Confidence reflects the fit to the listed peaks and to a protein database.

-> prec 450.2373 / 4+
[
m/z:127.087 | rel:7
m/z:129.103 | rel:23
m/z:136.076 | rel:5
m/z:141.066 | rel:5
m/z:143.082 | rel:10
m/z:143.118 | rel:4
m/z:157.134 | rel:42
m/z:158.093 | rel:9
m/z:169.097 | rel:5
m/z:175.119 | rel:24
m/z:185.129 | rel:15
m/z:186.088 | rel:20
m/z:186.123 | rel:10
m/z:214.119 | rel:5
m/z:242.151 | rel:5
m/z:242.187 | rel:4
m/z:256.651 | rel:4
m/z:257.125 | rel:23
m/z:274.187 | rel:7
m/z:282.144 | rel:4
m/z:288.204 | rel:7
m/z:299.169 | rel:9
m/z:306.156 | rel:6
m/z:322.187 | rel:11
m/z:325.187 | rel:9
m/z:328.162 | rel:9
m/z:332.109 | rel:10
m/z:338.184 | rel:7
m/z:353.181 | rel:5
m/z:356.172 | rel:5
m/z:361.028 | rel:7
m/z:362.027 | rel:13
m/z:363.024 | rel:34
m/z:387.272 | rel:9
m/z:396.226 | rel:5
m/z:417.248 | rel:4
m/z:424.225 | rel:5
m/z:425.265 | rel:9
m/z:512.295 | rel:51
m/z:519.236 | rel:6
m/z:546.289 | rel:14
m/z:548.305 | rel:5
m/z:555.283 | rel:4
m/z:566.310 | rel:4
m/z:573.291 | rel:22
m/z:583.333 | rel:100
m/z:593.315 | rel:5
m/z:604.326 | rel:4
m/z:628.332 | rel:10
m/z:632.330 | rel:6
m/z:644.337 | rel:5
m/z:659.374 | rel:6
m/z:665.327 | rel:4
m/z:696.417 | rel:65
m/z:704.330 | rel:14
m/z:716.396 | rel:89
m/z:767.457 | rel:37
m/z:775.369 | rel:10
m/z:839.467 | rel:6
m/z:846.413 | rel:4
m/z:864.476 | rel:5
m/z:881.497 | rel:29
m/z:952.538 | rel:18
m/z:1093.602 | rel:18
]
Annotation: {"175.119": "y(1) +R", "288.204": "y(2) +L", "425.265": "y(3) +H", "512.295": "y(4) +S", "256.651": "y(4)++", "583.333": "y(5) +A", "696.417": "y(6) +L", "767.457": "y(7) +A", "881.497": "y(8) +N", "952.538": "y(9) +A", "242.187": "b(2) +LK", "573.291": "b(5) +SED", "704.330": "b(6) +M", "775.369": "b(7) +A", "846.413": "b(8) +A", "158.093": "y(1)-NH3", "566.310": "y(5)-NH3", "864.476": "y(8)-NH3", "604.326": "y(12)-H2O++", "555.283": "b(5)-H2O", "143.082": "int. AA", "157.134": "int. AL-CO", "185.129": "int. AL", "186.088": "int. AN", "214.119": "int. AAA", "257.125": "int. AAN", "299.169": "int. NAL", "328.162": "int. AAAN", "332.109": "int. SED", "338.184": "int. SHL"}
Interpretation: LKSEDMAAANALASHLR - 0.99
PTMs: none
Formula: C75H128N24O25S
Precursor error: -0.1 ppm
Explained intensity: 61%
Protein match: Cysteine--tRNA ligase (cysS, A0A421ILF2)
Observed mass: 1796.920 Da

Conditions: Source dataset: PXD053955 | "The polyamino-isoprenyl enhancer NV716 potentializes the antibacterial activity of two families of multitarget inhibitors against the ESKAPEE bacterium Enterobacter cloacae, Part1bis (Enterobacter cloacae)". The sample was sourced from Enterobacter cloacae. Cells treated overnight with probe plus NV716 were bead-lysed, clicked to desthiobiotin-PEG3-azide and enriched on streptavidin. Proteins ran briefly into a NuPAGE gel and were trypsin digested. LC-MS/MS ran on a Q Exactive Plus with HCD, label-free quantification. The sample: strain: ATCC 23355; material: cell lysate; extract: streptavidin enrichment of click-labelled proteins. The sample was digested using trypsin. The instrument was Q Exactive Plus. Fragment peaks have been charge-reduced to 1+ wherever their charge could be determined.